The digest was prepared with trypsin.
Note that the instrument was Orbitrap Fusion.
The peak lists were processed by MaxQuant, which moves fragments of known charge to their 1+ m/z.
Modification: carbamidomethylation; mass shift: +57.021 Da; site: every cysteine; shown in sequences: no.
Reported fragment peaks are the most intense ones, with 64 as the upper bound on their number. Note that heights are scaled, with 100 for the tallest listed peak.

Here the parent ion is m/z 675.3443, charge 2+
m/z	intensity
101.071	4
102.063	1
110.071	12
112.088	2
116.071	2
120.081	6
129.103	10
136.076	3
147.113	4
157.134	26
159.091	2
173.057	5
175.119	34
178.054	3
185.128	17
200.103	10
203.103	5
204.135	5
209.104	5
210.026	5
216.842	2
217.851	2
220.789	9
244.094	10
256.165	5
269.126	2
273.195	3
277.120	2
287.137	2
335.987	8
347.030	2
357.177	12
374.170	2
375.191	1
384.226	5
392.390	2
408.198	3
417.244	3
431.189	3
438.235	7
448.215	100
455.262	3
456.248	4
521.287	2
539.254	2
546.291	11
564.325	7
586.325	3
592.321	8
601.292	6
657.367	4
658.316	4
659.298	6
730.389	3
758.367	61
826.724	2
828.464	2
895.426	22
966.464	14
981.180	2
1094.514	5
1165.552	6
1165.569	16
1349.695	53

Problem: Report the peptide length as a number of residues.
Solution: Its length is 12 residues.

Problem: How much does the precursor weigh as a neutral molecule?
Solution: Take the m/z, subtract 1.00728, multiply what remains by 2, and you get 1348.674 Da.

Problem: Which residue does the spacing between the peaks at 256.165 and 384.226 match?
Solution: Between the peaks lies a gap of 128.061, matching glutamine (Q), for which the residue mass is 128.059.

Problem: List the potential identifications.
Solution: AIAQAHPDELER
Confidence: 99%
Also possible: none in contention

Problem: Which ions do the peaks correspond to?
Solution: 101.07 Imm-Q, 110.07 Imm-H, 112.09 Imm-R-NH3, 157.13 a2, 175.12 y1, 185.13 b2, 200.10 internal AQ, 209.10 internal AH, 256.17 b3, 287.14 y2-NH3, 384.23 b4, 408.20 internal AQAH, 417.24 y3, 438.24 b5-NH3, 448.22 y7++, 455.26 b5, 539.25 y9-NH3++, 546.29 y4, 564.33 a6, 592.32 b6, 758.37 y6, 895.43 y7, 966.46 y8, 1094.51 y9, 1165.55 y10

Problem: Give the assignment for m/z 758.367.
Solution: That peak, m/z 758.367, is y6: the last 6 residues (PDELER), charge 1+.

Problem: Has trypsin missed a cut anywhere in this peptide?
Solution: Missed sites: 0.